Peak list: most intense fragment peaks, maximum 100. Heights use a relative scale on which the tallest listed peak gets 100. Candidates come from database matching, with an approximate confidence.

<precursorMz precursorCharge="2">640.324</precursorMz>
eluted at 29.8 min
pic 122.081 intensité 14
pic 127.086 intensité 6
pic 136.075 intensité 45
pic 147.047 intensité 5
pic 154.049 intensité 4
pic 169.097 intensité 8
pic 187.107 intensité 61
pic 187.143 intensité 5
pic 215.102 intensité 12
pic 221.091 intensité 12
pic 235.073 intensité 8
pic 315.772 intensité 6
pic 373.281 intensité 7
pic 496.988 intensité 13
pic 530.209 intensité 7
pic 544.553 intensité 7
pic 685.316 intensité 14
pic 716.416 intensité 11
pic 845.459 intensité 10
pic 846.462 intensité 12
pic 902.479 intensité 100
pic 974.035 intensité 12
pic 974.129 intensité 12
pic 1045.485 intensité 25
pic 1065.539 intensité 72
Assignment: DVYGEDLDLLK
Chance of being right: 99%
PTMs: none | Chemical formula: C57H90N12O21 | Explained intensity: 68% | Bonds covered: 5 of 10 | Residues the ladder does not order: D1-V2, D6-D8, L9-K11
Peaks accounted for: 136.075 is Y immonium, 187.107 is a2+, 215.102 is b2+, 221.091 is int. YG, 373.281 is y3+, 716.416 is y6+, 845.459 is y7+, 902.479 is y8+, 1065.539 is y9+

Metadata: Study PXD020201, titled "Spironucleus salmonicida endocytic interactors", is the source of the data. The origin of the sample is Spironucleus salmonicida. Conditions of this sample: extract: native anti-HA co-immunoprecipitation eluate. Protease used: trypsin. Acquisition was done on Orbitrap Fusion Lumos.